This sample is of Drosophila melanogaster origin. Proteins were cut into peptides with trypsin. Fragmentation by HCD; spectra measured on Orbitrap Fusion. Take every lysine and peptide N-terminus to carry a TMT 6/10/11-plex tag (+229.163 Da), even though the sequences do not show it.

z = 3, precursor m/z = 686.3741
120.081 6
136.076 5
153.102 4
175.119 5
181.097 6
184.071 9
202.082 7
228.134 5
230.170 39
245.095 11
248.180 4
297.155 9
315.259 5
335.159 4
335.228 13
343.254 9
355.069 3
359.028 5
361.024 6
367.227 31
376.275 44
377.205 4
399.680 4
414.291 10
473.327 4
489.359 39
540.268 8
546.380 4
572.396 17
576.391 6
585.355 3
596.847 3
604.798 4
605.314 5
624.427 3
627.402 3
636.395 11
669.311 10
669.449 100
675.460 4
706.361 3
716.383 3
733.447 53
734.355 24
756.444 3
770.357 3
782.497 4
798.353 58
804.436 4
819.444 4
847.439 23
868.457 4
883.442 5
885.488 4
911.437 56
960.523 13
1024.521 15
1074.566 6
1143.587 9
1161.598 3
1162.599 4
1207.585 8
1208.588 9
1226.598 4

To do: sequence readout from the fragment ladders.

The precursor appears at m/z 686.3741 with charge 3+; its neutral mass is 2056.100 Da.

The y series goes from the C-terminus, and its starting value is water plus a proton (19.018):
y1 376.275: +357.257 = K(+229.16)
y2 489.359: +113.084 = L/I
y3 636.395: +147.036 = M(+15.99)
y4 733.447: +97.052 = P
Between the last y ion and the whole peptide (MH+): 1323.66 = a gap that this step does not resolve

Start at 1.007 (a proton) and follow the b series from the N-terminus:
b1 377.205: +376.198 = M(+15.99) with the terminal +229.16
b2 540.268: +163.063 = Y
b3 669.311: +129.043 = E
b4 798.353: +129.042 = E
b5 911.437: +113.084 = L/I
b6 1024.521: +113.084 = L/I

b 1024.521 plus y 733.447 differs from the neutral mass plus two protons by 300.15 = a gap that this step does not resolve

Result: M(ox)YEELL{300.15}PM(ox)LK, incomplete where a mass is shown. L is written for L/I.

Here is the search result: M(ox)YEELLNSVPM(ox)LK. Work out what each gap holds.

- NSV: calculated 300.143, observed 300.15
Whole peptide: calculated 2056.099 Da, measured 2056.100.

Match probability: 99%
Peak assignments:
imm(Y) 136.08
int(NS-18) 184.07
int(NS) 202.08
int(LN) 228.13
cleaved tag 230.17
int(PM(ox)) 245.10
y_4-64^2 335.23
y_4^2 367.23
y_1 376.28
b_1 377.21
y_2 489.36
b_2 540.27
y_3-64 572.40
b_3-64 605.31
y_3 636.40
b_3 669.31
y_4-64 669.45
y_4 733.45
b_4-64 734.36
a_4 770.36
b_4 798.35
b_5-64 847.44
a_5 883.44
b_5 911.44
b_6-64 960.52
b_6 1024.52
b_7-64 1074.57
b_8-64 1161.60
b_8-64 M+1 1162.60
b_8-18 1207.59
b_8-18 M+1 1208.59